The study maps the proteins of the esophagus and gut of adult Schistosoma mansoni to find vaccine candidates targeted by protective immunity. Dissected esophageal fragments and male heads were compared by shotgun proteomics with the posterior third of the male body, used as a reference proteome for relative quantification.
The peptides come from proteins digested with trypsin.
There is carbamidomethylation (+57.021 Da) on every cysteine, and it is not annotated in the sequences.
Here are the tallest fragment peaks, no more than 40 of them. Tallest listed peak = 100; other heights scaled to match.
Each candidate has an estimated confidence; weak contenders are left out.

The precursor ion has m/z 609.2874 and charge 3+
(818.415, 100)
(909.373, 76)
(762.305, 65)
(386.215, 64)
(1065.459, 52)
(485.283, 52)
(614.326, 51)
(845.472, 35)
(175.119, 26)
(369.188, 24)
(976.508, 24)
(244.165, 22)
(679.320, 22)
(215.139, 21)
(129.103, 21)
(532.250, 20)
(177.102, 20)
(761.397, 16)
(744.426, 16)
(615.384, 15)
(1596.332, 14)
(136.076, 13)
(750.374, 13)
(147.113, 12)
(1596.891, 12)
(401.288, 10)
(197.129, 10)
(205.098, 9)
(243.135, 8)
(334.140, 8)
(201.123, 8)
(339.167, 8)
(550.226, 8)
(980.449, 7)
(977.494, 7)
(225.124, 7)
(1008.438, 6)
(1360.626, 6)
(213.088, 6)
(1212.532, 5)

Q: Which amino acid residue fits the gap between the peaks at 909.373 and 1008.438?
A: Gap of 99.065 observed, consistent with residue mass 99.068 for valine (V).

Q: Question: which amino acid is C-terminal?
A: The residue is arginine (R).

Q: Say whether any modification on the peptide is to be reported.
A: Yes, it bears deamidation on N1.

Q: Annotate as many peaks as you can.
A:
175.119  y1
386.215  y3
485.283  y4
614.326  y5
761.397  y6
818.415  y7
550.226  b4
762.305  b6
909.373  b7
1008.438  b8
1065.459  b9
1212.532  b10
369.188  y3-NH3
980.449  a8
177.102  internal GF-CO
197.129  internal VP
205.098  internal GF
213.088  internal PD
334.140  internal GFE
532.250  internal DYRP
136.076  immonium Y

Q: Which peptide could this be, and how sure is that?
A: N[Deamidated]DYRPDFVGFEVPNR
Confidence: 0.98

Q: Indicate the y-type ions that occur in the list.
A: y1, y3, y4, y5, y6 and y7.

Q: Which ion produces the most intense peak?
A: The ion y7 accounts for m/z 818.415: the last 7 residues (GFEVPNR), charge 1+.

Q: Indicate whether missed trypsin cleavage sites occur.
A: Zero.